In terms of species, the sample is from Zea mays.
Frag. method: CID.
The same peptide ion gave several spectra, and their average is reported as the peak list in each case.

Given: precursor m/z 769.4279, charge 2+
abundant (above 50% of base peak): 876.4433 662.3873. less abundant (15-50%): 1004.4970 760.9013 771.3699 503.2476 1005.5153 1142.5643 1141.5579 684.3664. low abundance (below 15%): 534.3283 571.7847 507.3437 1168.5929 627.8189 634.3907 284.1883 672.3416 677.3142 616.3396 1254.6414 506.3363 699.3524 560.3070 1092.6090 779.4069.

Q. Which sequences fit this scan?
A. GLLLHQPYLGGVDR
Conf.: firm, 99%

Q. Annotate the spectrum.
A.
- b3, 284.1883
- y5, 503.2476
- a5, 506.3363
- b5, 534.3283
- y6, 616.3396
- y11^2+, 627.8189
- a6, 634.3907
- b6, 662.3873
- y12^2+, 684.3664
- prec-NH3^2+, 760.9013
- y7, 779.4069
- y8, 876.4433
- y9, 1004.4970
- y9 isotope, 1005.5153
- b10, 1092.6090
- y10, 1141.5579
- y10 isotope, 1142.5643
- y11, 1254.6414

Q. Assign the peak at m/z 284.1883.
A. The peak at m/z 284.1883 belongs to b3, i.e. the first 3 residues (GLL), charge 1+.

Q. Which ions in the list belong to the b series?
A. b3, b5, b6 and b10.

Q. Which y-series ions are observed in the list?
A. y5, y6, y7, y8, y9, y10, y11 and y12.